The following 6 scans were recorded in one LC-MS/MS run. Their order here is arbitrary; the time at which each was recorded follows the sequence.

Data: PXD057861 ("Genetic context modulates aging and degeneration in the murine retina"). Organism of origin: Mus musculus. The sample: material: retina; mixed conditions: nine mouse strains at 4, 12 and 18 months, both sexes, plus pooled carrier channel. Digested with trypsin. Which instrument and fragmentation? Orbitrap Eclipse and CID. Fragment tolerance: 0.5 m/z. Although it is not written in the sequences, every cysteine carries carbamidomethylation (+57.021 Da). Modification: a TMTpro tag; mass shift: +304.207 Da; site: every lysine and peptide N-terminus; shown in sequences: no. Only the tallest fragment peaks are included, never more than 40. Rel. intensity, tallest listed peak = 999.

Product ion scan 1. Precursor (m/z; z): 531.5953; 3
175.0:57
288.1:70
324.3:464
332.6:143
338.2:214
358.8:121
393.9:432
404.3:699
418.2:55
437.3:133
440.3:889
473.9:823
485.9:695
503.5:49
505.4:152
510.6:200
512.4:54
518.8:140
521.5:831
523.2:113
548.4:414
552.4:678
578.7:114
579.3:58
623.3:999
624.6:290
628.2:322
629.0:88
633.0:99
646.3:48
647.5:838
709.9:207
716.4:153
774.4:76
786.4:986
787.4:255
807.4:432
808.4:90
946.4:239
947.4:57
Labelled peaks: 175.0 (y_1) | 338.2 (y_2) | 393.9 (y_6^2) | 404.3 (b_5^2) | 437.3 (y_3) | 473.9 (y_7^2) | 485.9 (b_6^2) | 512.4 (b_7-H2O^2) | 521.5 (b_7^2) | 523.2 (y_8^2) | 548.4 (b_3) | 552.4 (y_4) | 578.7 (b_8^2) | 623.3 (y_5) | 628.2 (b_9^2) | 647.5 (b_4) | 709.9 (b_10^2) | 786.4 (y_6) | 787.4 (y_6 isotope) | 807.4 (b_5) | 808.4 (b_5 isotope) | 946.4 (y_7) | 947.4 (y_7 isotope)
Candidate: AGDVCYADVYR
Confidence: confident
Retention time: 62.2 min

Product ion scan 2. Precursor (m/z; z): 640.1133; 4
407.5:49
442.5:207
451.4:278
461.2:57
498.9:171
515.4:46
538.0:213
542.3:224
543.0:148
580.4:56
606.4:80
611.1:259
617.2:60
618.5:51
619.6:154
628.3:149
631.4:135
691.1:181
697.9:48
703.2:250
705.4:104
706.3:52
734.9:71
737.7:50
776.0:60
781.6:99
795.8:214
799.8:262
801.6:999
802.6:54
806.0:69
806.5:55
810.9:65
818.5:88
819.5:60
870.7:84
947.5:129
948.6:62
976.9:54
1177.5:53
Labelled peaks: 442.5 (y_2^2) | 451.4 (y_1) | 498.9 (y_3^2) | 538.0 (y_8^3) | 542.3 (y_4^2) | 580.4 (b_7-H2O^2) | 606.4 (b_2) | 611.1 (y_5^2) | 691.1 (y_6^2) | 703.2 (b_12^3) | 705.4 (b_3) | 706.3 (b_3 isotope) | 737.7 (b_9^2) | 781.6 (b_10^2) | 806.0 (y_8^2) | 818.5 (b_4) | 819.5 (b_4 isotope) | 870.7 (y_9^2) | 947.5 (b_5) | 948.6 (b_5 isotope) | 976.9 (y_11^2)
Candidate: WDVLETECHSLKK
Confidence: confident
Retention time: 79.4 min

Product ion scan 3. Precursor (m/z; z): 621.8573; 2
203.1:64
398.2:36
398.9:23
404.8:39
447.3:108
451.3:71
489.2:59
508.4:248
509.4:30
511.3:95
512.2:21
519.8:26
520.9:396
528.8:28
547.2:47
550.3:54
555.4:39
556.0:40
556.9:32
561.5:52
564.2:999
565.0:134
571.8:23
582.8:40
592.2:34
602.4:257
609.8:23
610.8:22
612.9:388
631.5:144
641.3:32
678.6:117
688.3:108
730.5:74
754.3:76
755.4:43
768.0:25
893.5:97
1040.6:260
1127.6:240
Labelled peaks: 203.1 (y_2) | 489.2 (b_2) | 602.4 (b_3) | 612.9 (precursor-H2O^2) | 641.3 (y_5) | 730.5 (b_4) | 754.3 (y_6) | 755.4 (y_6 isotope) | 893.5 (b_5) | 1040.6 (b_6) | 1127.6 (b_7)
Candidate: ALIQYFSP
Confidence: confident
Retention time: 123.3 min

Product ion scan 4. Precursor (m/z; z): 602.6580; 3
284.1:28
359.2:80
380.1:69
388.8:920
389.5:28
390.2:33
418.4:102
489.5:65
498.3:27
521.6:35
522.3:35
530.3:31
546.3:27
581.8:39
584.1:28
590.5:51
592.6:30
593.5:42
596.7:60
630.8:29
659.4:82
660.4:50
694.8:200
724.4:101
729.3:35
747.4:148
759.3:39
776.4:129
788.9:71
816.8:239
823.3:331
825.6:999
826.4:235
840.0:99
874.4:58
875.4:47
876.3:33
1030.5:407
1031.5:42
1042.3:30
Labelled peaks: 359.2 (y_3) | 388.8 (y_7^2) | 390.2 (a_1) | 418.4 (b_1) | 489.5 (b_2) | 498.3 (y_4-NH3) | 530.3 (y_10^2) | 546.3 (b_3) | 596.7 (precursor-H2O^3) | 630.8 (y_13^2) | 659.4 (y_14^2) | 694.8 (y_15^2) | 724.4 (b_13^2) | 729.3 (b_6-H2O) | 747.4 (b_6) | 759.3 (y_7-NH3) | 776.4 (y_7) | 816.8 (b_15^2) | 874.4 (y_8-NH3) | 1030.5 (b_9) | 1031.5 (b_9 isotope)
Candidate: LAGGGSPADGGFRPSR
Confidence: confident
Retention time: 48.5 min

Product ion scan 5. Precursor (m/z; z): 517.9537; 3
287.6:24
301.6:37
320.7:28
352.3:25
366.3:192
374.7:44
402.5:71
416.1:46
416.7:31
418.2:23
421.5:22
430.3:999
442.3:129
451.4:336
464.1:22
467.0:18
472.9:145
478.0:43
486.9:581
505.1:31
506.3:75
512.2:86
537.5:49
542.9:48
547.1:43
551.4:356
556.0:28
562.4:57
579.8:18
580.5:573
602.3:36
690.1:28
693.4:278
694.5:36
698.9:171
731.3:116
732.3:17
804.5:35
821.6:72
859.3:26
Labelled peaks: 301.6 (b_2^2) | 366.3 (b_3^2) | 430.3 (b_4^2) | 442.3 (b_1) | 451.4 (y_1) | 486.9 (b_5^2) | 512.2 (precursor-H2O^3) | 551.4 (b_6^2) | 556.0 (y_6^2) | 562.4 (y_2-H2O) | 580.5 (y_2) | 602.3 (b_2) | 693.4 (y_3) | 694.5 (y_3 isotope) | 731.3 (b_3) | 732.3 (b_3 isotope) | 804.5 (y_4-NH3) | 821.6 (y_4) | 859.3 (b_4)
Candidate: HCEQLEK
Confidence: confident
Retention time: 34.7 min

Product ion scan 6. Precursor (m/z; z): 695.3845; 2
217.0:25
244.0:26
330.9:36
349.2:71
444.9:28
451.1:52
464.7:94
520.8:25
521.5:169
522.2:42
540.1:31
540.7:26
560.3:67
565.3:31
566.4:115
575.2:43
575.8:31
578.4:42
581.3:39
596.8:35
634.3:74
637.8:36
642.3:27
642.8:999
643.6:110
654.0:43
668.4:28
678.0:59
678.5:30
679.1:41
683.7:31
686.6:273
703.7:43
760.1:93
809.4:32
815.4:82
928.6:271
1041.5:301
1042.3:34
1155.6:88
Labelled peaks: 217.0 (y_2-H2O) | 349.2 (y_3) | 575.2 (y_5) | 581.3 (b_2) | 668.4 (b_3) | 686.6 (precursor-H2O^2) | 809.4 (y_7) | 815.4 (b_4) | 928.6 (b_5) | 1041.5 (b_6) | 1155.6 (b_7)
Candidate: LYSFLLNES
Confidence: confident
Retention time: 134.9 min